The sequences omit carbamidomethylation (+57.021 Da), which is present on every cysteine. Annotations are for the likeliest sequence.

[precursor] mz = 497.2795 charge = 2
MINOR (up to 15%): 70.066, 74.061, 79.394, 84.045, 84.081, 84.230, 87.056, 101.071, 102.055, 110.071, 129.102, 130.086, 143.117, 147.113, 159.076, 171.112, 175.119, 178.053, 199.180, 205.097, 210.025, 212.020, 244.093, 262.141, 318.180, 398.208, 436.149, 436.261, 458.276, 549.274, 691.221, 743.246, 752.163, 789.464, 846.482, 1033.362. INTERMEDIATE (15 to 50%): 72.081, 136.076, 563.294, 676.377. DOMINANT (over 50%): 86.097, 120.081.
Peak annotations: y1 +R (175.119), y4 +YQP (563.294), y5 +I (676.377), y6 +L (789.464), y7 +G (846.482), b2 +FG (205.097), b3 +L (318.180), internal GL-CO (143.117), internal GL (171.112), imm. P (70.066), imm. Q-NH3 (84.045), imm. L/I (86.097), imm. Q (101.071), imm. F (120.081), imm. Y (136.076)
Likeliest peptide: FGLIYQPR
Probability: 0.99
Modified residues: none
Chemical formula: C48H72N12O11
Theoretical neutral mass: 992.5444 Da
Error: +0.1 ppm
Backbone bonds with an ion: 5 of 7
Observed mass: 992.544 Da

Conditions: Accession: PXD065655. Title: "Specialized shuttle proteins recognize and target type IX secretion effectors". Sample source (organism): Flavobacterium johnsoniae. Digest: trypsin. Mass spectrometer used: Q Exactive Plus. Peaks come from MaxQuant's processed lists, in which most multiply charged fragments are given as 1+.